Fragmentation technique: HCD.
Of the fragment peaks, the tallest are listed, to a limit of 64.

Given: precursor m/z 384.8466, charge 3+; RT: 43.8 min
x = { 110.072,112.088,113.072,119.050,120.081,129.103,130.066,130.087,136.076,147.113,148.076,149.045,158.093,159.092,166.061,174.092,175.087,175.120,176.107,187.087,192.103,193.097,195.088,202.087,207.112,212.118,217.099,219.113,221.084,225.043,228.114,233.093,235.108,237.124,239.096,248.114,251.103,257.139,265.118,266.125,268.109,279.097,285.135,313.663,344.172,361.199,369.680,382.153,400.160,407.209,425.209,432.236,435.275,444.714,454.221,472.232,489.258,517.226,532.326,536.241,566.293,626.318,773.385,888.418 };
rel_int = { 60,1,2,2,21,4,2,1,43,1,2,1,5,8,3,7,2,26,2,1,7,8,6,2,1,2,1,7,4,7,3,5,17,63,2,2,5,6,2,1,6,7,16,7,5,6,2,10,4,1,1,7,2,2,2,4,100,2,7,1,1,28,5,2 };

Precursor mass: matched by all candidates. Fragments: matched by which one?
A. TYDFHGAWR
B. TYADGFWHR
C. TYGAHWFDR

TYDFHGAWR, labeled A. Matched b and y ions stand at 10 for A, 4 for B and 5 for C.

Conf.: almost certain, 99%
Marked peaks: 175.120 (y_1) | 361.199 (y_2) | 432.236 (y_3) | 489.258 (y_4) | 626.318 (y_5) | 313.663 (y_5++) | 773.385 (y_6) | 888.418 (y_7) | 444.714 (y_7++) | 265.118 (b_2) | 158.093 (y_1-NH3) | 344.172 (y_2-NH3) | 472.232 (y_4-NH3) | 237.124 (a_2) | 195.088 (int(HG)) | 251.103 (int(YD-CO)) | 257.139 (int(FH-CO)) | 266.125 (int(HGA)) | 279.097 (int(YD)) | 285.135 (int(FH)) | 400.160 (int(DFH)) | 110.072 (imm. H) | 112.088 (imm. R-NH3) | 120.081 (imm. F) | 136.076 (imm. Y) | 159.092 (imm. W)